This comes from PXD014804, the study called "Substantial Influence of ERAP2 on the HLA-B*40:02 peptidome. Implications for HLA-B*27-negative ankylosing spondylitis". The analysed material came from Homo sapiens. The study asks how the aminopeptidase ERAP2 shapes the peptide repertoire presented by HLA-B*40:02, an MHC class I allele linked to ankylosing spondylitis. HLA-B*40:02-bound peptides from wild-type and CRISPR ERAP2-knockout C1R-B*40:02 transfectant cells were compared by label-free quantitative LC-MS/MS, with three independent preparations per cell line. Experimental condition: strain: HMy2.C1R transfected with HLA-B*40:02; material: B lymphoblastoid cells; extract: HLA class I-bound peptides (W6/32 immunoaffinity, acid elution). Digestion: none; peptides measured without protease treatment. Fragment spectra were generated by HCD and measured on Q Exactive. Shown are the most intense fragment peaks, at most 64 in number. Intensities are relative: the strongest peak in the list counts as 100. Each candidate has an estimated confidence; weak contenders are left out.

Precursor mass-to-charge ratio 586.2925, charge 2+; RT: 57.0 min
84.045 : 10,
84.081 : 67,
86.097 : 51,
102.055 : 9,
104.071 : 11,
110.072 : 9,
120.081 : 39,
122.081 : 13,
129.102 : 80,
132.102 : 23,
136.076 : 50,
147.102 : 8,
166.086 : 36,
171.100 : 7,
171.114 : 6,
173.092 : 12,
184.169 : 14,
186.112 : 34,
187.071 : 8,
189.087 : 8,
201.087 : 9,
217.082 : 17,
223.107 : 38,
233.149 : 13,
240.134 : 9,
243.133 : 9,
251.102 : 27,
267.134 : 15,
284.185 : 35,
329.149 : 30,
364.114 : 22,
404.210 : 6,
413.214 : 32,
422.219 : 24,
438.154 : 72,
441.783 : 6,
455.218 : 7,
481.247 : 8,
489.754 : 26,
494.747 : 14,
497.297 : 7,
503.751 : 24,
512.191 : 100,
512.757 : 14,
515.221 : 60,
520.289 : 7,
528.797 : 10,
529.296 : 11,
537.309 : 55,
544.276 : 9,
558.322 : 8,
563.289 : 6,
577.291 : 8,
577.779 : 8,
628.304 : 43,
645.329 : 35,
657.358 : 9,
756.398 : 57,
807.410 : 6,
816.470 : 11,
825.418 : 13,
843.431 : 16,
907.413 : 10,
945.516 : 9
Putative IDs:
1. RENDIKSYF (99%)
Modifications: none
Elemental formula: C52H78N14O17
Precursor error: +3.0 ppm
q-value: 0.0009
Protein match: Flap endonuclease 1 (FEN1, P39748)
Organism: Homo sapiens
Neutral mass: 1170.570 Da
Order not shown by the fragments: R1-D4
Peak assignments: 84.045 imm E-H2O, 84.081 imm K-NH3, 86.097 imm L/I, 102.055 imm E, 120.081 imm F, 136.076 imm Y, 166.086 y1, 329.149 y2, 413.214 b7-H2O++, 422.219 b7++, 494.747 b8-H2O++, 503.751 b8++, 515.221 b4, 544.276 y4, 577.779 precursor-NH3++, 628.304 b5, 657.358 y5, 756.398 b6, 825.418 b7-H2O, 843.431 b7